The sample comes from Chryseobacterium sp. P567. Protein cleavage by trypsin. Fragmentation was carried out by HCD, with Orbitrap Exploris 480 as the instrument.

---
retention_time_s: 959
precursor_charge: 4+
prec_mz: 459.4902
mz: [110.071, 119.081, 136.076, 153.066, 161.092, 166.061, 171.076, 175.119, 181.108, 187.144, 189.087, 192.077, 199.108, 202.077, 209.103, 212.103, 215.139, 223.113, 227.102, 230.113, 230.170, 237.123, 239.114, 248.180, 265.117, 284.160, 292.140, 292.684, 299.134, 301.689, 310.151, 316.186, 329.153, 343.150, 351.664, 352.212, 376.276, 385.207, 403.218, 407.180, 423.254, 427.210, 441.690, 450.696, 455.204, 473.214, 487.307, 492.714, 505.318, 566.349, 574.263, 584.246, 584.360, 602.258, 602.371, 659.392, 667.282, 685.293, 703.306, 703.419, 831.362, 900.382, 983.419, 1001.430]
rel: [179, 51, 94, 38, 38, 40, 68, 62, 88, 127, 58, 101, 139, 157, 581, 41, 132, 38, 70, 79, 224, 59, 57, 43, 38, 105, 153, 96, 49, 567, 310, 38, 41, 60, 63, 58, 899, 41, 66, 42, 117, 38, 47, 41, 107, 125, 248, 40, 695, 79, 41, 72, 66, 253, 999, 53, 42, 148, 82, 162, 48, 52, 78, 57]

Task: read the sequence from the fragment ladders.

Precursor record: m/z 459.4902 | charge 4+ | neutral mass 1833.932 Da.

y ions in order from the C-terminus, measured from water plus a proton (19.018):
y1 376.276: +357.258 = K(+229.16)
y2 505.318: +129.042 = E
y3 602.371: +97.053 = P
y4 703.419: +101.048 = T
The whole peptide (MH+) lies 1131.52 above the last y ion, matching an unread stretch

b-ion series, N-terminus onward, starting at 1.007 (a proton):
b2 209.103: +208.096 = a mass that would fit A + H
b3 310.151: +101.048 = T
b4 473.214: +163.063 = Y
b5 602.258: +129.044 = E
b6 703.306: +101.048 = T
b7 831.362: +128.056 = Q

Joining the ladders at b 831.362 and y 703.419: 301.17 = an unread stretch

That gives [208.096 Da]TYETQ[301.17 Da]TPEK[+229.1629]; these steps do not settle the rest.

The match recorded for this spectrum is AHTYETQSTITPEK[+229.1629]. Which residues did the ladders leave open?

The gap of 208.096 is AH, calculated 208.096.
The gap of 301.17 is STI, calculated 301.164.
The whole peptide comes to 1833.931 Da, against 1833.932 measured.

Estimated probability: 0.99
What each peak is: {"y1": 376.276, "y2": 505.318, "y3": 602.371, "y3^2": 301.689, "y4": 703.419, "y4^2": 352.212, "b2": 209.103, "b3": 310.151, "b4": 473.214, "b5": 602.258, "b6": 703.306, "b7": 831.362, "y2-H2O": 487.307, "y3-H2O": 584.360, "y3-H2O^2": 292.684, "b3-H2O": 292.140, "b4-H2O": 455.204, "b5-H2O": 584.246, "b6-H2O": 685.293, "b6-H2O^2": 343.150, "b7-H2O^2": 407.180, "b8-H2O": 900.382, "b8-H2O^2": 450.696, "b9-H2O": 1001.430, "a2": 181.108, "a5": 574.263, "int ST-CO": 161.092, "int ST-H2O": 171.076, "int TI-CO": 187.144, "int ST": 189.087, "int TP": 199.108, "int TQ-H2O": 212.103, "int TI": 215.139, "int PE": 227.102, "int TQ": 230.113, "int TY-CO": 237.123, "int HT": 239.114, "int TY": 265.117, "int TIT": 316.186, "int STIT": 403.218, "immonium H": 110.071, "immonium Y": 136.076, "tag ion": 230.170}